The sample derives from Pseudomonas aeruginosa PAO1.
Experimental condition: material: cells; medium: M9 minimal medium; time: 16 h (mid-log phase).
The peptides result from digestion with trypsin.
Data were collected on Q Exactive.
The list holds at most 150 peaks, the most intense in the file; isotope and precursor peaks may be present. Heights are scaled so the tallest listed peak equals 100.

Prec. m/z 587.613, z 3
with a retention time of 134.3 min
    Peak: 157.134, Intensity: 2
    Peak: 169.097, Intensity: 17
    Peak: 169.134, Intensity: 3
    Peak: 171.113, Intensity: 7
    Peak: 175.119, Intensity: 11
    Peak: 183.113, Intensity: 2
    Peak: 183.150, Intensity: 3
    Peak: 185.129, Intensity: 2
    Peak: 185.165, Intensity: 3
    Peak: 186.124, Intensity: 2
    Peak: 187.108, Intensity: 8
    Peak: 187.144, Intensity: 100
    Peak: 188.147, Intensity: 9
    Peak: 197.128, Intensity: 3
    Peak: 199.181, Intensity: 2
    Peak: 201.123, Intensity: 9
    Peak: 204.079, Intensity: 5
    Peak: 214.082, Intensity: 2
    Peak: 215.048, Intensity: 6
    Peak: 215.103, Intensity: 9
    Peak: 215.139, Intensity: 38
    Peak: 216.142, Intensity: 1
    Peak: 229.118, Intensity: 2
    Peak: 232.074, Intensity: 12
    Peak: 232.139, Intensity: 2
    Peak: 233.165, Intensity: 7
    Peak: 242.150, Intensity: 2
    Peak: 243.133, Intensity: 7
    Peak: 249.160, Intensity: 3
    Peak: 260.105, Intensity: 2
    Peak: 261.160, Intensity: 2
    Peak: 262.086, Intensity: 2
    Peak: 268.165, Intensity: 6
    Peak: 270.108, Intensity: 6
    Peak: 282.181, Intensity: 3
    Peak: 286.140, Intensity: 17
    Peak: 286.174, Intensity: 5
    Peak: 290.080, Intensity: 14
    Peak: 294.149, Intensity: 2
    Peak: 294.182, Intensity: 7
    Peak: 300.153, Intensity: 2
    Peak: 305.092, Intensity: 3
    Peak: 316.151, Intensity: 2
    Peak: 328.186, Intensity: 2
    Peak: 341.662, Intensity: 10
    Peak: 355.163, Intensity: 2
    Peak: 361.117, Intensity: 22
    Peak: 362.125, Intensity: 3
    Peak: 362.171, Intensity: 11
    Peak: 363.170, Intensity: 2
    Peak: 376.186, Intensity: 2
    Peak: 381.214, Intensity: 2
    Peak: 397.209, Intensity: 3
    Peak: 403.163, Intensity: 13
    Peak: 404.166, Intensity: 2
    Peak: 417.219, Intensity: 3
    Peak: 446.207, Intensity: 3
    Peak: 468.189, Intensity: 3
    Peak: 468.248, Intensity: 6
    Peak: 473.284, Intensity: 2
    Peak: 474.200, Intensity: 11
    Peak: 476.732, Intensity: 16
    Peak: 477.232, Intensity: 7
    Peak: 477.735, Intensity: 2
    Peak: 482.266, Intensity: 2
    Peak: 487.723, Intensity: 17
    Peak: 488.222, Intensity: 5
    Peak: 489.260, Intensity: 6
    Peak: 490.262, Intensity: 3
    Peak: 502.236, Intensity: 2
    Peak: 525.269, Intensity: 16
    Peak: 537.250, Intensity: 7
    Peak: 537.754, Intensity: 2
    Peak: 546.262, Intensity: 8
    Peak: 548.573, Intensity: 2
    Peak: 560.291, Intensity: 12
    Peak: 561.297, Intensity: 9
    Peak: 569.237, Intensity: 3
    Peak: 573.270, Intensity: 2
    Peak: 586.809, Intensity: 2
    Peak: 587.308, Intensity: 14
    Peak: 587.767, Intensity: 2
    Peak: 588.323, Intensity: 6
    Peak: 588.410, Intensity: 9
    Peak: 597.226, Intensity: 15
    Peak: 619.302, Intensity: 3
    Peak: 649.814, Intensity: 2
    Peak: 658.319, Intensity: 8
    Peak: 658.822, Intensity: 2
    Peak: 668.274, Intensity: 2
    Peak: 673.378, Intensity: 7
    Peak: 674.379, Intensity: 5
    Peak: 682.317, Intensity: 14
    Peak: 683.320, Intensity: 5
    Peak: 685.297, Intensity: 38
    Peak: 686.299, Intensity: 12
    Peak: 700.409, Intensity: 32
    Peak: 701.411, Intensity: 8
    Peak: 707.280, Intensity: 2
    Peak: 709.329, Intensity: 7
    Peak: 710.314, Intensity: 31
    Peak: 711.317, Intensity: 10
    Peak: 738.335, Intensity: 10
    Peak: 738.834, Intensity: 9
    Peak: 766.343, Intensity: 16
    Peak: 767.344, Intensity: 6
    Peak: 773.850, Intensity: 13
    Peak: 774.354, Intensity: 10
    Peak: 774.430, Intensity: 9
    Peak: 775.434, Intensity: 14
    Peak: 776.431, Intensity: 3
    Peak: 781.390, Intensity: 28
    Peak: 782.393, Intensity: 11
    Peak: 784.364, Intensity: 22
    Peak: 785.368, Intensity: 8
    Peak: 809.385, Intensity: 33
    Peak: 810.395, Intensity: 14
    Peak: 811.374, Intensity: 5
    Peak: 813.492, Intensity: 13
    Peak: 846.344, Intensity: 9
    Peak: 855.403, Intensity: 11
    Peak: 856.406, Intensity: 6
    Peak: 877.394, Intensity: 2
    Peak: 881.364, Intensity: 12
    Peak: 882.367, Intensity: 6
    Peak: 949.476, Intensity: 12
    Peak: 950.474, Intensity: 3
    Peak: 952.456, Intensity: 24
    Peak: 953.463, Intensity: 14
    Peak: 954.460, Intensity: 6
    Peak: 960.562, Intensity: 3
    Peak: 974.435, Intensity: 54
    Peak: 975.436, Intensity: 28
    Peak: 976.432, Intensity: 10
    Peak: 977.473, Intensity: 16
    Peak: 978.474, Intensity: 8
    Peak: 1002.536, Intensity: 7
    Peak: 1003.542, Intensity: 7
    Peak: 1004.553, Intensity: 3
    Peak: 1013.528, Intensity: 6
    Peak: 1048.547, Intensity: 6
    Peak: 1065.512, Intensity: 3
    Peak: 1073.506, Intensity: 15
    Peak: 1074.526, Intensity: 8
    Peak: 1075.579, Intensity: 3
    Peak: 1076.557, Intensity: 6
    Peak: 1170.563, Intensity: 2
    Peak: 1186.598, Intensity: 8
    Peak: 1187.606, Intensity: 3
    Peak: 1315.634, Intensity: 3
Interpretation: TLAC(cam)EIVPAVC(cam)GSSFK with a sodium ion in place of a proton (+21.982 Da) (unlocalised) - fairly high, 90%
Protein match: Elongation factor G 1 (fusA, Q9HWD2)
Protein positions: 256-271
Protein's organism: Pseudomonas aeruginosa
Measured neutral mass: 1759.817 Da
Labelled peaks: {"187.144": "a2", "215.139": "b2", "685.297": "y6", "809.385": "b7", "710.314": "b6", "781.390": "a7", "952.456": "y9", "784.364": "y7", "169.097": "internal-PA", "476.732": "y9++", "525.269": "y5", "977.473": "b9", "597.226": "b5", "953.463": "y9 isotope", "810.395": "b7 isotope", "682.317": "a6", "773.850": "y14++", "686.299": "y6 isotope", "949.476": "a9", "232.074": "internal-AC(cam)", "855.403": "y8", "782.393": "a7 isotope", "711.317": "b6 isotope", "774.354": "y14++ isotope", "738.335": "y13++", "738.834": "y13++ isotope", "188.147": "a2 isotope", "978.474": "b9 isotope", "785.368": "y7 isotope", "658.319": "y12++", "477.232": "y9++ isotope", "171.113": "internal-AV", "294.182": "y2", "268.165": "b3-H2O", "468.248": "y4", "954.460": "y9 2nd isotope", "856.406": "y8 isotope", "204.079": "internal-AC(cam)-CO", "683.320": "a6 isotope", "286.174": "b3", "1315.634": "y12", "197.128": "b2-H2O", "446.207": "b4", "305.092": "internal-C(cam)GS", "569.237": "a5", "950.474": "a9 isotope", "381.214": "y3", "157.134": "internal-LA-CO", "477.735": "y9++ 2nd isotope", "260.105": "internal-VC(cam)", "658.822": "y12++ isotope", "668.274": "y6-NH3", "185.129": "internal-LA", "216.142": "b2 isotope"}